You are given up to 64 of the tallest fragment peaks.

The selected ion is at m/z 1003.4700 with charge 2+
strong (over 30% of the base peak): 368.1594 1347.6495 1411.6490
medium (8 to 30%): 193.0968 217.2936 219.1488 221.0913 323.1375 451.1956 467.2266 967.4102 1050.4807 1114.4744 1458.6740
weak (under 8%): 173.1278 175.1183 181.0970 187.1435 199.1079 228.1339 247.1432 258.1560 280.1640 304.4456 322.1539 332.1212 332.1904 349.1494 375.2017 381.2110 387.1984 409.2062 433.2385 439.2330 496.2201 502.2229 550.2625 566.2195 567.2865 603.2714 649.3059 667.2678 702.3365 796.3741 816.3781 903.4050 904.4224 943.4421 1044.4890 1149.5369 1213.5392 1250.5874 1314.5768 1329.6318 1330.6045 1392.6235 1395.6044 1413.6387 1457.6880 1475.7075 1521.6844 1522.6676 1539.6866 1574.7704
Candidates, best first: {"GYFVQPTVFSNVTDEM(+15.99)R": 0.99}
Elemental formula: C89H132N22O29S
Theoretical neutral mass: 2004.9251 Da
Precursor error: +0.2 ppm
Bond coverage: 13 of 16
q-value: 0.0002
Measured neutral mass: 2004.925 Da
Residues the ladder does not order: G1-Y2, S10-V12
Annotation: 175.1183 = y1+ | 193.0968 = a2+ | 221.0913 = b2+ | 258.1560 = y2-CH4SO+ | 322.1539 = y2+ | 349.1494 = internal FSN | 368.1594 = b3+ | 375.2017 = internal FVQ | 387.1984 = y3-CH4SO+ | 439.2330 = a4+ | 451.1956 = y3+ | 467.2266 = b4+ | 502.2229 = y4-CH4SO+ | 566.2195 = y4+ | 603.2714 = y5-CH4SO+ | 667.2678 = y5+ | 702.3365 = y6-CH4SO+ | 816.3781 = y7-CH4SO+ | 967.4102 = y8+ | 1050.4807 = y9-CH4SO+ | 1114.4744 = y9+ | 1213.5392 = y10+ | 1250.5874 = y11-CH4SO+ | 1314.5768 = y11+ | 1347.6495 = y12-CH4SO+ | 1411.6490 = y12+ | 1475.7075 = y13-CH4SO+ | 1521.6844 = y13-H2O+ | 1522.6676 = y13-NH3+ | 1539.6866 = y13+ | 1574.7704 = y14-CH4SO+

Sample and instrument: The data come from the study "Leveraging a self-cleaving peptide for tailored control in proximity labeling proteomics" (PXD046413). Organism: Homo sapiens. Conditions of this sample: material: cells; extract: streptavidin pull-down of biotinylated proteins. Digestion protease: trypsin. Note that the instrument was Q Exactive HF. Fragment peaks have been charge-reduced to 1+ wherever their charge could be determined.